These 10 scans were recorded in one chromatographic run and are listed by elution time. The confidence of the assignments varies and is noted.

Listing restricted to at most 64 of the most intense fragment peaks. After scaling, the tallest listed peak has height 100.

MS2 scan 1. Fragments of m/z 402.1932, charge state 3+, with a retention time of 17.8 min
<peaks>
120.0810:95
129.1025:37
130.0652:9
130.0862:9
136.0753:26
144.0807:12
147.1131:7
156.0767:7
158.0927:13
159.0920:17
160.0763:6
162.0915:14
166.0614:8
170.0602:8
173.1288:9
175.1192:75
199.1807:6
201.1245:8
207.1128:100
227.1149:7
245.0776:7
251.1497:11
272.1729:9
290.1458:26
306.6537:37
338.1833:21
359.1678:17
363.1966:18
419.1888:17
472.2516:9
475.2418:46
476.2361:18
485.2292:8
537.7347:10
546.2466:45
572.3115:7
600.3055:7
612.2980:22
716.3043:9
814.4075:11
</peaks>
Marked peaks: y1 (175.1192), y2 (290.1458), y3 (419.1888), y8++ (546.2466), b2 (201.1245), b4 (472.2516), b5 (600.3055), y1-NH3 (158.0927), y5-NH3 (716.3043), y8-NH3++ (537.7347), a2 (173.1288), a5 (572.3115), internal SRD (359.1678), W immonium (159.0920)
Possible sequences:
* LSRDQWEDR - 0.99
Molecular formula: C50H77N17O18
Precursor mass error: -4.5 ppm
Order not shown by the fragments: R3-D4

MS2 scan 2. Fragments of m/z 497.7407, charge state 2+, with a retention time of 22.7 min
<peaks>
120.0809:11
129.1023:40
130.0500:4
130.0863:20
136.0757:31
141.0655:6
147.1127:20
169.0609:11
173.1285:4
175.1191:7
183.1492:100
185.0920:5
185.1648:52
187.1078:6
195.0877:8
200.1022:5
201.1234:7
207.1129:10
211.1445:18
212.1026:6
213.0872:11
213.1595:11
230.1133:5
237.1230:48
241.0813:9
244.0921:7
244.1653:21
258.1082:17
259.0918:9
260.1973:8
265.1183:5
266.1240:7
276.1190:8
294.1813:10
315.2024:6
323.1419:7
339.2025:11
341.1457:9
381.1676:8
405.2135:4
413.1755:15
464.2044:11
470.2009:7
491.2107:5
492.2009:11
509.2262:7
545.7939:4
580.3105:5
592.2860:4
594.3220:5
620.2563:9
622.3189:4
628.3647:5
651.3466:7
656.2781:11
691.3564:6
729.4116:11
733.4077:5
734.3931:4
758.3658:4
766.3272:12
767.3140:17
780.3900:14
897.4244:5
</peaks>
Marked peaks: none
Possible sequences: no peptide assigned

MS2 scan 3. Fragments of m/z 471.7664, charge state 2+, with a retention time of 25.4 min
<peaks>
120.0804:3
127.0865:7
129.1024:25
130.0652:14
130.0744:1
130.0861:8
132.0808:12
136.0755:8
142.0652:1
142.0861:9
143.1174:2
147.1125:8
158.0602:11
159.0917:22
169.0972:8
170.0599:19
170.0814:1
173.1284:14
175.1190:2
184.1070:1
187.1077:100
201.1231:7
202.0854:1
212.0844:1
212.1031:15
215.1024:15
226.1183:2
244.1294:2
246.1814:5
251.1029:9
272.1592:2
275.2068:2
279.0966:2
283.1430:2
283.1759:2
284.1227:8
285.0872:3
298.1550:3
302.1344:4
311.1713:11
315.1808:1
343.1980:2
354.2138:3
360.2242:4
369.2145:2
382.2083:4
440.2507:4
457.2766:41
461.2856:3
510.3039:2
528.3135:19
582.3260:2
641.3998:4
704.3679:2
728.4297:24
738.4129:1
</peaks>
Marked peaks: y1 (147.1125), y2 (246.1814), y3 (360.2242), y4 (457.2766), y5 (528.3135), y6 (641.3998), y7 (728.4297), b2 (215.1024), b3 (302.1344), y1-H2O (129.1024), y1-NH3 (130.0861), y3-NH3 (343.1980), y4-NH3 (440.2507), b3-H2O (284.1227), a2 (187.1077), internal AP (169.0972), internal SL-CO (173.1284), internal PN-CO (184.1070), internal SL (201.1231), internal PN (212.1031), internal SLA (272.1592), internal PNV (311.1713), internal SLAP (369.2145), internal APNV (382.2083)
Possible sequences:
* DVSLAPNVK - 0.99
Molecular formula: C41H71N11O14
Precursor mass error: +0.1 ppm
Order not shown by the fragments: D1-V2

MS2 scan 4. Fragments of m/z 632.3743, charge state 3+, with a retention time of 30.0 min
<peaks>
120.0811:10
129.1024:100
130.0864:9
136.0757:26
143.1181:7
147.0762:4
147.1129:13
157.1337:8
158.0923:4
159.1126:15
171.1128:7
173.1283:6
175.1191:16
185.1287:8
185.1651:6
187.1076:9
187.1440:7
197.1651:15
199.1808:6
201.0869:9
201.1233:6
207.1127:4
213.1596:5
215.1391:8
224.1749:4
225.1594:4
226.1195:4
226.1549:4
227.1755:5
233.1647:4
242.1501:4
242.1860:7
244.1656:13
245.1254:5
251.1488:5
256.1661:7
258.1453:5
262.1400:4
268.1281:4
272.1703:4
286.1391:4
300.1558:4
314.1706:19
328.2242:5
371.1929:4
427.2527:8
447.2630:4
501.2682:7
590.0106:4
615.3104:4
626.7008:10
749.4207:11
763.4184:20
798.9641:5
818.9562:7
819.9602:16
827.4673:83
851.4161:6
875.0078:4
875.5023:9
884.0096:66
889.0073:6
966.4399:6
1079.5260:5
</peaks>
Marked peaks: y1 (147.1129), y4 (501.2682), y12++ (749.4207), y13++ (798.9641), y14++ (827.4673), y15++ (884.0096), b2 (242.1860), b15++ (875.0078), y1-H2O (129.1024), y1-NH3 (130.0864), y2-H2O (258.1453), y14-NH3++ (818.9562), y15-NH3++ (875.5023), b2-H2O (224.1749), b2-NH3 (225.1594), prec-NH3+++ (626.7008)
Possible sequences:
* KLGVSIREELLRPQEK - 0.90
Molecular formula: C83H147N25O25
Precursor mass error: +0.6 ppm
Order not shown by the fragments: S5-R12, P13-E15

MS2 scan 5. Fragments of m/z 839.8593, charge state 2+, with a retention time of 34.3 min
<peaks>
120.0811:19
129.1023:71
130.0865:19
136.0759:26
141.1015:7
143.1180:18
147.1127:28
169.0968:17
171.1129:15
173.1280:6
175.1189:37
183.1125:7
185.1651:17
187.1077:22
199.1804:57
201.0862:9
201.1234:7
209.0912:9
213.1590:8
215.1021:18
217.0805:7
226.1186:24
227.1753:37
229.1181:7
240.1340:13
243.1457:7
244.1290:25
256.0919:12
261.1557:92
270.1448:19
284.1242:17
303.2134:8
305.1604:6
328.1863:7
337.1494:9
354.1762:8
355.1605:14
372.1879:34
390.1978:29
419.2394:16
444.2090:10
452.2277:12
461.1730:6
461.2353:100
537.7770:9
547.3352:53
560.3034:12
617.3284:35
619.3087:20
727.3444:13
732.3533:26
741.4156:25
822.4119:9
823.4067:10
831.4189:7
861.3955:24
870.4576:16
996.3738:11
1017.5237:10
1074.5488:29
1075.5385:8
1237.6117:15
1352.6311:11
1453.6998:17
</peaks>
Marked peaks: none
Possible sequences: no peptide assigned
Several fragments fit a peptide of similar m/z: ILTDYGFEGHPFRK/2 at m/z 840.43, with y1 (147.1127), b2 (227.1753), y2 (303.2134), y4 (547.3352), y6 (741.4156), y7 (870.4576), y8 (1017.5237), y9 (1074.5488), y10 (1237.6117), y11 (1352.6311)

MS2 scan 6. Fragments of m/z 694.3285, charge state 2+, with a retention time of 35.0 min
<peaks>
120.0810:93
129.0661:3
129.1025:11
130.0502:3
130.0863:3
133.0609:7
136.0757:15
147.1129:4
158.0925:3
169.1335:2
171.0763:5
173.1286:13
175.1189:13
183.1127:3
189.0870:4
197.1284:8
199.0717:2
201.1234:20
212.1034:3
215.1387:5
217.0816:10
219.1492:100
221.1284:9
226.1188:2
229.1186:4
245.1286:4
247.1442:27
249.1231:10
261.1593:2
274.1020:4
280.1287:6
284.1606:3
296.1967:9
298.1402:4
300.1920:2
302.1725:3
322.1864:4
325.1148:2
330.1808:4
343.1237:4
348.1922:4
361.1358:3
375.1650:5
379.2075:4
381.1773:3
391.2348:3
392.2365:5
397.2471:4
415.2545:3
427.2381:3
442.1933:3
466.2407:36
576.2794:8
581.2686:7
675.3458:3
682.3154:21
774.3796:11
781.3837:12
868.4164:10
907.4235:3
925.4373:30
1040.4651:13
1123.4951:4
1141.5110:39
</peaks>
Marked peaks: y1 (175.1189), y2 (322.1864), y3 (379.2075), y4 (466.2407), y5 (581.2686), y6 (682.3154), y7 (781.3837), y8 (868.4164), y9 (925.4373), y10 (1040.4651), y11 (1141.5110), b2 (247.1442), b3 (348.1922), y1-NH3 (158.0925), y9-H2O (907.4235), y11-H2O (1123.4951), b3-H2O (330.1808), a2 (219.1492), internal VT-CO (173.1286), internal VT-H2O (183.1127), internal TD-CO (189.0870), internal TD-H2O (199.0717), internal VT (201.1234), internal TD (217.0816), internal TDG (274.1020), internal TDGS (361.1358), F immonium (120.0810)
Possible sequences:
* FVTDGSVTDSGFR - 0.99
Molecular formula: C60H90N16O22
Precursor mass error: +0.6 ppm
Order not shown by the fragments: F1-V2

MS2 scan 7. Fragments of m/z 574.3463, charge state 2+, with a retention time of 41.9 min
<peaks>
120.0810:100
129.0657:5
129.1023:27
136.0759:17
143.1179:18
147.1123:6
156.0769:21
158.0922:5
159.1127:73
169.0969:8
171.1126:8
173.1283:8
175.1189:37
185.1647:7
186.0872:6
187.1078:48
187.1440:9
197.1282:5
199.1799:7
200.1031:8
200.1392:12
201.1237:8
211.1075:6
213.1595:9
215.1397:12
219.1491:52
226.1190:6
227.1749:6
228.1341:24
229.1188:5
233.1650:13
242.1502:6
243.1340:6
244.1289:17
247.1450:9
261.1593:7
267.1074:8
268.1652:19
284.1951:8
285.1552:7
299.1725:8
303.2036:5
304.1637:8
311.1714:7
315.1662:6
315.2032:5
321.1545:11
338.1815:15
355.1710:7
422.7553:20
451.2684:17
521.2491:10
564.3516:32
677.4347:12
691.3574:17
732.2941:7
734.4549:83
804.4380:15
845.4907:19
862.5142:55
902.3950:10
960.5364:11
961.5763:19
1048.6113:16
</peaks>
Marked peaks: none
Possible sequences: unidentified

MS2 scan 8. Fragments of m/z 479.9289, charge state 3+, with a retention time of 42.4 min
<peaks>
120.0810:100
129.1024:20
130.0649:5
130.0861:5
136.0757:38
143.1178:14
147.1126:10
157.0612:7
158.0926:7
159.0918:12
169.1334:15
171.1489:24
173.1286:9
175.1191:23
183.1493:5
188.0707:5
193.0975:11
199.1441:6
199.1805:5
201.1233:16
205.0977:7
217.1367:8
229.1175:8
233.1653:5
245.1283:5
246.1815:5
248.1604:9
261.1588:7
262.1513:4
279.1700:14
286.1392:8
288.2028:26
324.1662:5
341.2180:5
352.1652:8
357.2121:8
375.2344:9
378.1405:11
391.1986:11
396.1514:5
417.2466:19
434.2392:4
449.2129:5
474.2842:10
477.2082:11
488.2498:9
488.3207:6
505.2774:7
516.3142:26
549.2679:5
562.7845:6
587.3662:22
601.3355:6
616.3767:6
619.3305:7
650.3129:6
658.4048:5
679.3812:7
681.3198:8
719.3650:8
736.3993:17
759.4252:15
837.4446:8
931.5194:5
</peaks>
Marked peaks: y1 (175.1191), y2 (288.2028), y3 (417.2466), y4 (516.3142), y5 (679.3812), y6 (736.3993), y7 (837.4446), b3 (391.1986), b4 (488.2498), b5 (601.3355), y1-NH3 (158.0926), y6-NH3 (719.3650), internal VE-CO (201.1233), internal VE (229.1175), internal FP (245.1283), F immonium (120.0810), Y immonium (136.0757)
Possible sequences:
* KDFPLTGYVELR - 0.99
Molecular formula: C67H104N16O19
Precursor mass error: -1.0 ppm
Order not shown by the fragments: K1-F3

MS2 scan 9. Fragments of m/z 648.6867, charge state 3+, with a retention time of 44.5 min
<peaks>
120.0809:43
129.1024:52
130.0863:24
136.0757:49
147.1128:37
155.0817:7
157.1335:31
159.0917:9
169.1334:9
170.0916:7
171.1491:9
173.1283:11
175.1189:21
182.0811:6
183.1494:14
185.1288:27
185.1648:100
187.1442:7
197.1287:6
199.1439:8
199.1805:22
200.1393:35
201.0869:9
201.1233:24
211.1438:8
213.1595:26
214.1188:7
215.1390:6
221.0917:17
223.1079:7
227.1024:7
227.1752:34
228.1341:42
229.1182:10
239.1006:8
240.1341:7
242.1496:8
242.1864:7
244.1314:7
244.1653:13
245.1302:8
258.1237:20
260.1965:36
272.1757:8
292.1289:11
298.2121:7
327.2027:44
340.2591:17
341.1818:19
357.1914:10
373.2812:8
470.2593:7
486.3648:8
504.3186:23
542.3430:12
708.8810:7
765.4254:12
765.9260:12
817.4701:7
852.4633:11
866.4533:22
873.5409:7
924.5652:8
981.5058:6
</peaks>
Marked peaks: y1 (147.1128), y2 (260.1965), y3 (373.2812), y3++ (187.1442), y4 (486.3648), y7 (817.4701), y13++ (708.8810), y14++ (765.4254), y16++ (866.4533), b2 (213.1595), y1-H2O (129.1024), y1-NH3 (130.0863), y2-H2O (242.1864), a2 (185.1648), internal III (340.2591), y14++ isotope (765.9260)
Possible sequences:
* VLSDLGEGEKVTDDIIIK - 0.90
Molecular formula: C85H146N20O31
Precursor mass error: -4.1 ppm
Order not shown by the fragments: V1-L2, S3-D4, G6-V11, T12-D14

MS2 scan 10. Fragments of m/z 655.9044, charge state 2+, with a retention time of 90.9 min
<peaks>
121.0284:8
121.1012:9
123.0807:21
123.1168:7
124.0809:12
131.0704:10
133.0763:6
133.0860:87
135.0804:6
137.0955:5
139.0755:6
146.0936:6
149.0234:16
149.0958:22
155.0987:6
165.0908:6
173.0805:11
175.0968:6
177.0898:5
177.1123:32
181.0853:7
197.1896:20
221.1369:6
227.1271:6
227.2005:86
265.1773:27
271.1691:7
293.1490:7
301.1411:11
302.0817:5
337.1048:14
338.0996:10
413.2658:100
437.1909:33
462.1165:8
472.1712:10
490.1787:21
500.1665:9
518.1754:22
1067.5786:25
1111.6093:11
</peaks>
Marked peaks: none
Possible sequences: unassigned

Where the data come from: Organism of origin: Mus musculus. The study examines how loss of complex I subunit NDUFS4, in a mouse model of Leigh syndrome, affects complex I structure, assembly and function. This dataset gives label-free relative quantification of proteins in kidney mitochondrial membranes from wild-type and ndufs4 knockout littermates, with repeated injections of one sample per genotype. Recorded for this sample: material: kidney mitochondrial membranes; genotype: wild type; health: healthy; time: age 4-5 weeks. Digestion: trypsin. Peptides were fragmented with HCD and the spectra were recorded on Q Exactive HF.